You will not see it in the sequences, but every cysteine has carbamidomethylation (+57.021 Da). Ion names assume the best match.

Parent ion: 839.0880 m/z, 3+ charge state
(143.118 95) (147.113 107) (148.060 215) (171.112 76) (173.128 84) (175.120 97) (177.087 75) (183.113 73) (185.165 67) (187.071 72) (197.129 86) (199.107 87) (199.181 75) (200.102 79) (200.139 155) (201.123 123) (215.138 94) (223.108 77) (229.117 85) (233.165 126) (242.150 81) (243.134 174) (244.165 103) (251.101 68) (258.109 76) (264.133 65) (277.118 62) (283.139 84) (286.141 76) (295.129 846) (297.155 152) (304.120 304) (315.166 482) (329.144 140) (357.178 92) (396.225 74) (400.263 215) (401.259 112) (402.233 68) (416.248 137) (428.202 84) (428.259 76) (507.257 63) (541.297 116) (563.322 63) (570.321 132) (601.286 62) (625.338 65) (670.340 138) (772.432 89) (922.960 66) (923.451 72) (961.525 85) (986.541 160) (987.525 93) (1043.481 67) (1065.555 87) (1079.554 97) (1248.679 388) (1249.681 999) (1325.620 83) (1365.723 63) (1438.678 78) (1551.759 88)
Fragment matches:
mz,ion
1249.681,b13
295.129,y2
148.060,y1
329.144,b4
670.340,b7
541.297,b6
357.178,internal-AGEV
1065.555,b11
283.139,internal-PAN
200.102,b3
286.141,internal-GEV
258.109,internal-AGE
396.225,internal-PANL
923.451,y16++
277.118,y2-H2O
Candidate: AAGEVIEPANLLAEEKDEDLLFE (prob. 90%)
PTMs: none
Formula: C111H175N25O41
Share of listed intensity explained: 36%
Bond coverage: 8 of 22
Source protein: V-type proton ATPase subunit D (ATP6V1D, P39942)
Residues: 225-247
Species: Bos taurus

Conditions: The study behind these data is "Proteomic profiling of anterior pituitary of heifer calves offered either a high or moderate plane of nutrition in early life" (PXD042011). The sample was sourced from Bos taurus. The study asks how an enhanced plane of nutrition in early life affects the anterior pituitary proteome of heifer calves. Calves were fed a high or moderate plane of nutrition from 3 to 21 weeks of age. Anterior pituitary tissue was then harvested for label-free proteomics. Recorded for this sample: material: anterior pituitary; time: 21 weeks of age. Digest: trypsin. Peptides were fragmented with HCD and the spectra were recorded on Q Exactive HF.